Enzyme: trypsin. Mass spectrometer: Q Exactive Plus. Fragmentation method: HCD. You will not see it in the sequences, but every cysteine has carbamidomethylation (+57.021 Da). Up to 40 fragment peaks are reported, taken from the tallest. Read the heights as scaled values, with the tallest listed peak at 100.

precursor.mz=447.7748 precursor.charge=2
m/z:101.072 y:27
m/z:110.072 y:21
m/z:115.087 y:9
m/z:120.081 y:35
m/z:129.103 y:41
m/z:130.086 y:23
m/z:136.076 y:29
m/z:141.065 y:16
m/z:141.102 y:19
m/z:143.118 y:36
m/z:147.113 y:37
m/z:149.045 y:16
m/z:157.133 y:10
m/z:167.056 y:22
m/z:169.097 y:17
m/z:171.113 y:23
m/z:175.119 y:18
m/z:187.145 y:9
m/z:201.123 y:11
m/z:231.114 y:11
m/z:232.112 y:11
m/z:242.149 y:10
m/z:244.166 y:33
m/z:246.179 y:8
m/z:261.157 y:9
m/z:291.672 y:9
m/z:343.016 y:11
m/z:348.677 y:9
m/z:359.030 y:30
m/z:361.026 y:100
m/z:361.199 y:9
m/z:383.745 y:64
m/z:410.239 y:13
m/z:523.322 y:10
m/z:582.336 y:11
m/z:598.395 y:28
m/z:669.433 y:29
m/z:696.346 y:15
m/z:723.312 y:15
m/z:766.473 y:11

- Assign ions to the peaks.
  147.113 [y1] | 244.166 [y2] | 598.395 [y5] | 669.433 [y6] | 383.745 [y7++] | 410.239 [b5] | 129.103 [y1-H2O] | 130.086 [y1-NH3] | 101.072 [a2] | 523.322 [int. PALQL]

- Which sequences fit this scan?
  GAPALQLPK
P(correct): 0.99

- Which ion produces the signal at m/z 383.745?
  Ion: y7++. m/z: 383.745. Corresponds to the last 7 residues (PALQLPK), charge 2+.